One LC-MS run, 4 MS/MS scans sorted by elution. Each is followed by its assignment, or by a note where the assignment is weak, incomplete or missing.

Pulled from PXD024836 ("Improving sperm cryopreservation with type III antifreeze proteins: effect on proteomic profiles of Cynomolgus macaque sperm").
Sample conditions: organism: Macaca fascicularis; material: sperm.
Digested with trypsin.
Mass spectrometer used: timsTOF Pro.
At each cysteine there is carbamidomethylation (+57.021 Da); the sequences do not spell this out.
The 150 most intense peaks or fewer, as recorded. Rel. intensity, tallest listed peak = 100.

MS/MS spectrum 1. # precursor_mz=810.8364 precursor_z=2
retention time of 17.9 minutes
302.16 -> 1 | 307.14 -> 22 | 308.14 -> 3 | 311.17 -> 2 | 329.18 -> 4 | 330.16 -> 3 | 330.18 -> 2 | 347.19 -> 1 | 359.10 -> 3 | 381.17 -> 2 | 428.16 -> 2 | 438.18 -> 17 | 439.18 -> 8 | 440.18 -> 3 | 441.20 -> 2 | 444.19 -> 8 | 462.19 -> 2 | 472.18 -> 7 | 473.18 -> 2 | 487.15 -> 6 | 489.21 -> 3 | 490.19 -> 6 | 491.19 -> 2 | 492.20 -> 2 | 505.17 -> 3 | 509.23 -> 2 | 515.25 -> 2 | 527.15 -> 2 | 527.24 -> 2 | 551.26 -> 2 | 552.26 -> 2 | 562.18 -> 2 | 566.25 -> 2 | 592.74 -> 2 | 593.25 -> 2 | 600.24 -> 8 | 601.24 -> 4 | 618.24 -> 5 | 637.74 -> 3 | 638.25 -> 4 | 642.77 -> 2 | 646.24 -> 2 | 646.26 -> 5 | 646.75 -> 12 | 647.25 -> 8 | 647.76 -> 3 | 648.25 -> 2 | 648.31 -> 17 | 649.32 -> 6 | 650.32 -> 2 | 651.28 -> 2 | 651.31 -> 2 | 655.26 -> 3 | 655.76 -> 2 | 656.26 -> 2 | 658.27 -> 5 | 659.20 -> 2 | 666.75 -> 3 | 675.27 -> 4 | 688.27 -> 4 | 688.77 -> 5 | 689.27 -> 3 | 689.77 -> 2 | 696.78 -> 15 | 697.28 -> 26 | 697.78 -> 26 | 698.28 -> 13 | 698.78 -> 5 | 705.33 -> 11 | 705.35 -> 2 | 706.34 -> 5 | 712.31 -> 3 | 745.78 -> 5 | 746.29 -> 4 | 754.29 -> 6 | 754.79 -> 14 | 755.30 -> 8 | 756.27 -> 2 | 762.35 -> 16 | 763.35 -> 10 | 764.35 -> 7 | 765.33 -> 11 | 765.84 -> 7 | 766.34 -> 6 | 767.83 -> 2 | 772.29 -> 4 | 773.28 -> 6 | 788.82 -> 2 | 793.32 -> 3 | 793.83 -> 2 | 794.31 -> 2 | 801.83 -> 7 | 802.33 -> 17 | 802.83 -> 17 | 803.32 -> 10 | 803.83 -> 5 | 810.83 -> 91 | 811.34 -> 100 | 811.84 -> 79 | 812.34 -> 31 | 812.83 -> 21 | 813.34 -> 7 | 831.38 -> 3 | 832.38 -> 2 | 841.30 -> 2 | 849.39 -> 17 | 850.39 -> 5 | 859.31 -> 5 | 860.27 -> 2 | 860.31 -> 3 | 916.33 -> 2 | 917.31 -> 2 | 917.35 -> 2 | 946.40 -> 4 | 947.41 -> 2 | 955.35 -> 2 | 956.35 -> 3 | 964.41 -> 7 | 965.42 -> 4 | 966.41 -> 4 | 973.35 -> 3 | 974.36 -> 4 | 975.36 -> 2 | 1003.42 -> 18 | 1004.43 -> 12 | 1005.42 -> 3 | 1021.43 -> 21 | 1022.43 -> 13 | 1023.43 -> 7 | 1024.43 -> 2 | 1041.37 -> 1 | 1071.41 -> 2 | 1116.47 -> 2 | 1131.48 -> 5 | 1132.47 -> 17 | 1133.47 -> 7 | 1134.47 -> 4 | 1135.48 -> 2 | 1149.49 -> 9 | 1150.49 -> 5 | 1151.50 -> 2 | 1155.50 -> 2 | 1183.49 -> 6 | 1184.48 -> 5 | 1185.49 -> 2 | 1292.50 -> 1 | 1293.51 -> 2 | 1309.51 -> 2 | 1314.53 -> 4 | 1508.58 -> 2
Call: IDT(-h2o)CQGDSGGPLMCK (0.80); alternatively none of these (0.20)
Peak annotations: 307.14 is y2, 438.18 is y3, 551.26 is y4, 648.31 is y5, 705.33 is y6, 762.35 is y7, 849.39 is y8, 964.41 is y9, 1021.43 is y10, 1149.49 is y11, 1309.51 is y12, 655.26 is y12^2+, 696.78 is y13^2+, 754.29 is y14^2+, 472.18 is b4, 600.24 is b5, 772.29 is b7, 859.31 is b8, 916.33 is b9, 973.35 is b10, 1183.49 is b12, 1314.53 is b13, 831.38 is y8-18, 946.40 is y9-18, 1003.42 is y10-18, 1131.48 is y11-18, 1132.47 is y11-17, 1292.50 is y12-17, 646.26 is y12-18^2+, 646.75 is y12-17^2+, 688.27 is y13-17^2+, 745.78 is y14-17^2+, 841.30 is b8-18, 955.35 is b10-18, 444.19 is a4, 1155.50 is a12, 801.83 is parent-18^2+, 802.33 is parent-17^2+, 810.83 is parent^2+, 359.10 is int(DT(-h2o)C), 487.15 is int(DT(-h2o)CQ), 439.18 is y3 isotope, 473.18 is b4 isotope, 552.26 is y4 isotope, 601.24 is b5 isotope, 647.25 is y12-17^2+ isotope, 649.32 is y5 isotope, 650.32 is y5 2nd isotope, 655.76 is y12^2+ isotope, 656.26 is y12^2+ 2nd isotope, 688.77 is y13-17^2+ isotope, 689.27 is y13-17^2+ 2nd isotope, 689.77 is y13-17^2+ 3rd isotope, 706.34 is y6 isotope, 746.29 is y14-17^2+ isotope, 763.35 is y7 isotope, 764.35 is y7 2nd isotope, 802.83 is parent-17^2+ isotope, 811.34 is parent^2+ isotope, 811.84 is parent^2+ 2nd isotope, 812.34 is parent^2+ 3rd isotope, 832.38 is y8-18 isotope, 850.39 is y8 isotope, 860.31 is b8 isotope, 947.41 is y9-18 isotope, 965.42 is y9 isotope, 966.41 is y9 2nd isotope, 974.36 is b10 isotope, 975.36 is b10 2nd isotope, 1004.43 is y10-18 isotope, 1005.42 is y10-18 2nd isotope, 1022.43 is y10 isotope, 1023.43 is y10 2nd isotope, 1024.43 is y10 3rd isotope, 1133.47 is y11-17 isotope, 1134.47 is y11-17 2nd isotope, 1150.49 is y11 isotope, 1151.50 is y11 2nd isotope, 1184.48 is b12 isotope, 1185.49 is b12 2nd isotope, 1293.51 is y12-17 isotope

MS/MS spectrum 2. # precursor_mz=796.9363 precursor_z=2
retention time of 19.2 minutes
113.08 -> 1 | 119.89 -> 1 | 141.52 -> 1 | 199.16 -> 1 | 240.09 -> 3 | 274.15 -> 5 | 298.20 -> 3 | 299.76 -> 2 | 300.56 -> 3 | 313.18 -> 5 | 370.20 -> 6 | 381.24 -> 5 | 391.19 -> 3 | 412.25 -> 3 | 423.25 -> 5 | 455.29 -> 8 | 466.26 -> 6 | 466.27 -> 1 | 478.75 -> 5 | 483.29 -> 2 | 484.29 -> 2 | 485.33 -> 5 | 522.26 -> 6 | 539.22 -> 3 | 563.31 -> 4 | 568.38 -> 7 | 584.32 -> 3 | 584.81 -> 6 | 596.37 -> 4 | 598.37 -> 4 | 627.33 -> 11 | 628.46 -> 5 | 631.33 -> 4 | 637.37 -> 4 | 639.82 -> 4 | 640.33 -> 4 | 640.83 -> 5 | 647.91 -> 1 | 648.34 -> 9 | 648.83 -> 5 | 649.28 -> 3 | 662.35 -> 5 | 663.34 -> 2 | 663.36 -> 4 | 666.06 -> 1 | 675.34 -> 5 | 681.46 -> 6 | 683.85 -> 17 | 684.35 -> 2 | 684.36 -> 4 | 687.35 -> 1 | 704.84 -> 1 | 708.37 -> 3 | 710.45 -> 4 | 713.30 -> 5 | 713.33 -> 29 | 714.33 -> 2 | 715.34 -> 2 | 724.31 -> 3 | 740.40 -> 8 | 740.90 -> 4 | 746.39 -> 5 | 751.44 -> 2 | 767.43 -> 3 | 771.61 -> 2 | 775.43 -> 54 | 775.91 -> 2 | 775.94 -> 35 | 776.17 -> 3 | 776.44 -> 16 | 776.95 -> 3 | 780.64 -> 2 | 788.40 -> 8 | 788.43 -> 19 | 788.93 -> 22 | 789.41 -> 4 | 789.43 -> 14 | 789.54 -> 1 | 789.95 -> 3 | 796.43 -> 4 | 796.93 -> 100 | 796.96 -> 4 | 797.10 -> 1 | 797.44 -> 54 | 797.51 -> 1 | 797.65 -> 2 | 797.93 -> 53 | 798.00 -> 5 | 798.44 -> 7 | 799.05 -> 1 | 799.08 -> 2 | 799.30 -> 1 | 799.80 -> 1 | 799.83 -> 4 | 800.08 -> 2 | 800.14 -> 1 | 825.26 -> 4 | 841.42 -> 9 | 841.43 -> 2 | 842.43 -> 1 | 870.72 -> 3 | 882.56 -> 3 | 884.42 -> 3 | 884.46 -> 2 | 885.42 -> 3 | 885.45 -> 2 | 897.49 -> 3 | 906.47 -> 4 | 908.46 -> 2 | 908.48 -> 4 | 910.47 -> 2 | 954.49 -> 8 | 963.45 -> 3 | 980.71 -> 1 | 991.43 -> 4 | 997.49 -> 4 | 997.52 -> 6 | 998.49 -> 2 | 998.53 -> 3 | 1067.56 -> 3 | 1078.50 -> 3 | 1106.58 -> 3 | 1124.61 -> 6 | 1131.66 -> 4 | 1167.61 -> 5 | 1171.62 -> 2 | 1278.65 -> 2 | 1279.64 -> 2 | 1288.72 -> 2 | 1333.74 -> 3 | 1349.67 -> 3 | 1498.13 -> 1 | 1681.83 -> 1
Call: no reliable match

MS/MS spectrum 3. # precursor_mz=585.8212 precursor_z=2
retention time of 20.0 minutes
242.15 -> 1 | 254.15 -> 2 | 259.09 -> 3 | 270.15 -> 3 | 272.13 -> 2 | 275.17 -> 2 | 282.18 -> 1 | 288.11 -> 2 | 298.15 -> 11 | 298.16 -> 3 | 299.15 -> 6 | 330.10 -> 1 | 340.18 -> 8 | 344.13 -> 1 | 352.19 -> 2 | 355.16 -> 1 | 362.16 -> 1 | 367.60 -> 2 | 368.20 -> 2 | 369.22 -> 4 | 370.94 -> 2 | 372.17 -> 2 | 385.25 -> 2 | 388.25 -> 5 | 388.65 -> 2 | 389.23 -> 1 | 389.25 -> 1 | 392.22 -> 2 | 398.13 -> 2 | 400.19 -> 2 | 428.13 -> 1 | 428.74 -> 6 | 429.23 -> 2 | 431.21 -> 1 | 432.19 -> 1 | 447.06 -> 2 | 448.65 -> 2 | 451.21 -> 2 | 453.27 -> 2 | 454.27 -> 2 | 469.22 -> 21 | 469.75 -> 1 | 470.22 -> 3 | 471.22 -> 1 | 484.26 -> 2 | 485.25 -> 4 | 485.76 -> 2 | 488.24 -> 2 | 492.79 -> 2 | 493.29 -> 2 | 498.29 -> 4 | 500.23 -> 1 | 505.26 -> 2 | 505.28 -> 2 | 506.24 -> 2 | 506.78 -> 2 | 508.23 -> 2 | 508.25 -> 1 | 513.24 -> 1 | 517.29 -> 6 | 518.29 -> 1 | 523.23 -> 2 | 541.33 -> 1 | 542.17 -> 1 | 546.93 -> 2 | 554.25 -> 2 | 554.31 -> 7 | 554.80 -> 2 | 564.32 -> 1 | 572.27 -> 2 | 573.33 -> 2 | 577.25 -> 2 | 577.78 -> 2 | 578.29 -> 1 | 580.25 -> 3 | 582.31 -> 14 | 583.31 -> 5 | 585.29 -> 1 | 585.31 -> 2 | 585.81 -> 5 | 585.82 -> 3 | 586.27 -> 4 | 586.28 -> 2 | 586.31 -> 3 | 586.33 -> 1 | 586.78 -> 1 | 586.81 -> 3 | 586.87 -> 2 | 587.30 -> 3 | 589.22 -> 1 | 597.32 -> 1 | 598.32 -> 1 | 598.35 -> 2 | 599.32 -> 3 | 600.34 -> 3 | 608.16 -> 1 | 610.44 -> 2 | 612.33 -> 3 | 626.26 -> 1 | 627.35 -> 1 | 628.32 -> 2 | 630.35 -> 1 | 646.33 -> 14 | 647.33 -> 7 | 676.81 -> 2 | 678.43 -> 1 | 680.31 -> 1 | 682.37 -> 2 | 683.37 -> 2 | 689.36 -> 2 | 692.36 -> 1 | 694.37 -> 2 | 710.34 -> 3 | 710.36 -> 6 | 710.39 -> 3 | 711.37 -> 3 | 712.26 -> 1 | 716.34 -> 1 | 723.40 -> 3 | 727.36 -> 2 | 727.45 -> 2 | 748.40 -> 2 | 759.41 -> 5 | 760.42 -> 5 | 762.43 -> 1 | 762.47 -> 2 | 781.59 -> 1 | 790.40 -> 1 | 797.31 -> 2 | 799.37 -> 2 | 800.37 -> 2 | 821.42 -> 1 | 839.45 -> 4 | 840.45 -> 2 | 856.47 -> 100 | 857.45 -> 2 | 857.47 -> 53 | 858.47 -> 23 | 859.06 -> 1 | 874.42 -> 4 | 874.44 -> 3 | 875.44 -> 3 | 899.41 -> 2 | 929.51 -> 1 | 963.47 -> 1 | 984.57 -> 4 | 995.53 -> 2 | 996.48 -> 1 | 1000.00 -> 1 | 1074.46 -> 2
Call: WKPIEELQK (0.99)
Modifications: none; Calculated monoisotopic mass: 1169.6445 Da; Bond coverage: 7 of 8; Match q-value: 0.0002; Cleavage: one end was not made by the enzyme; Residues the ladder does not order: Q8-K9
Peak annotations: 275.17 is y2, 388.25 is y3, 517.29 is y4, 646.33 is y5, 759.41 is y6, 856.47 is y7, 428.74 is y7^2+, 984.57 is y8, 492.79 is y8^2+, 628.32 is y5-18, 839.45 is y7-17, 484.26 is y8-17^2+, 298.15 is b2-17, 254.15 is b4-18^2+, 585.82 is parent^2+, 242.15 is int(LQ), 259.09 is int(EE), 340.18 is int(PIE), 469.22 is int(PIEE), 485.25 is int(IEEL), 500.23 is int(EELQ), 582.31 is int(PIEEL), 710.36 is int(PIEELQ), 389.25 is y3 isotope, 470.22 is int(PIEE) isotope, 493.29 is y8^2+ isotope, 518.29 is y4 isotope, 583.31 is int(PIEEL) isotope, 647.33 is y5 isotope, 711.37 is int(PIEELQ) isotope, 760.42 is y6 isotope, 840.45 is y7-17 isotope, 857.47 is y7 isotope, 858.47 is y7 2nd isotope

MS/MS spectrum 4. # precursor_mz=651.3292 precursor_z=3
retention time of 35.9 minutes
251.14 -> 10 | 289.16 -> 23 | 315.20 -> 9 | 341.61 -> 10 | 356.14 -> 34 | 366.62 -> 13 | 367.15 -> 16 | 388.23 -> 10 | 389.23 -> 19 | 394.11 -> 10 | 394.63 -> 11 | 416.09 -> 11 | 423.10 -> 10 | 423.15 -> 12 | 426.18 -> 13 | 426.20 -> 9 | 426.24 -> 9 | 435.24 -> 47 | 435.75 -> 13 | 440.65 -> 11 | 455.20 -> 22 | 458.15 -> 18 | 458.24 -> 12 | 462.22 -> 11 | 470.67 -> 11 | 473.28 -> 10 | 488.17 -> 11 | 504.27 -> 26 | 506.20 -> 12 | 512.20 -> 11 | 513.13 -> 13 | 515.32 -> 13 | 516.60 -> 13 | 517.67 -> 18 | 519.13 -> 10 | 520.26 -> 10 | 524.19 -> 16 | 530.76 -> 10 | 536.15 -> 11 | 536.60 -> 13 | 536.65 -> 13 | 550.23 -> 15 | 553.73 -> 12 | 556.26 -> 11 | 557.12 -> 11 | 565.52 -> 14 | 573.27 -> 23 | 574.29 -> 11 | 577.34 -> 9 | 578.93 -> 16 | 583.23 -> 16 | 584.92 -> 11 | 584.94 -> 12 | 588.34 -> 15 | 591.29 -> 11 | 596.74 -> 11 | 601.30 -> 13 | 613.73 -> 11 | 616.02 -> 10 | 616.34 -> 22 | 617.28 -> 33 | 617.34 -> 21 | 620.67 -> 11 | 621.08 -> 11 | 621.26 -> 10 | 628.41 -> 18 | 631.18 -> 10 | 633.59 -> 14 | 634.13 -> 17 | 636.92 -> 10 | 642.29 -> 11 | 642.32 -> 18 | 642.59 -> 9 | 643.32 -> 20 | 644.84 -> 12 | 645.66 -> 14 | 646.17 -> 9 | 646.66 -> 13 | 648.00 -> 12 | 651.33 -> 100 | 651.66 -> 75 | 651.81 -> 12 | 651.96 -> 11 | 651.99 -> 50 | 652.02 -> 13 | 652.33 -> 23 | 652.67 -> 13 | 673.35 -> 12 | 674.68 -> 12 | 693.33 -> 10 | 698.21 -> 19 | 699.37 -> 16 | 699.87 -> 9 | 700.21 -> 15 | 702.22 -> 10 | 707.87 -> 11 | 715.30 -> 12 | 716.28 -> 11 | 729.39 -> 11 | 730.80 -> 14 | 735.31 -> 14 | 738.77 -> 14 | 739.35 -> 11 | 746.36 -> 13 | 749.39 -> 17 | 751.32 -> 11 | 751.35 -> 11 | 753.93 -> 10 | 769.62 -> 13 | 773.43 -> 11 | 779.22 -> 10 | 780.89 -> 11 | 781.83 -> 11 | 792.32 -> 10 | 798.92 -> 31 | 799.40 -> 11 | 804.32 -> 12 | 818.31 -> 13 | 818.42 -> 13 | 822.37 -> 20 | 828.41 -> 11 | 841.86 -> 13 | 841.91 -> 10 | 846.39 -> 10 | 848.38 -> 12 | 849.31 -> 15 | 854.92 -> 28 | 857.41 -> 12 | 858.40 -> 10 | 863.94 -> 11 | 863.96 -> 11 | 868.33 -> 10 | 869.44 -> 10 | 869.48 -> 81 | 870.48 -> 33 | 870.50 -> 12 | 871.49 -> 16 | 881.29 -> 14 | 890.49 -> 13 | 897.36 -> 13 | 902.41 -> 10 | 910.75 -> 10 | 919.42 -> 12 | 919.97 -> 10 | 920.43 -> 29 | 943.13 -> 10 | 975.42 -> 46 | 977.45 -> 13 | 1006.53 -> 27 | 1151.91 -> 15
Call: PEEVTIYNHPGVQAELR (0.65); alternatively none of these (0.35)
Peak annotations: 616.34 is y5, 869.48 is y8, 435.24 is y8^2+, 1006.53 is y9, 642.32 is y11^2+, 749.39 is y13^2+, 798.92 is y14^2+, 356.14 is b3, 455.20 is b4, 556.26 is b5, 426.24 is y8-18^2+, 854.92 is y15-17^2+, 645.66 is parent-17^3+, 651.33 is parent^3+, 651.66 is parent^3+ isotope, 651.99 is parent^3+ 2nd isotope, 652.33 is parent^3+ 3rd isotope, 870.48 is y8 isotope, 871.49 is y8 2nd isotope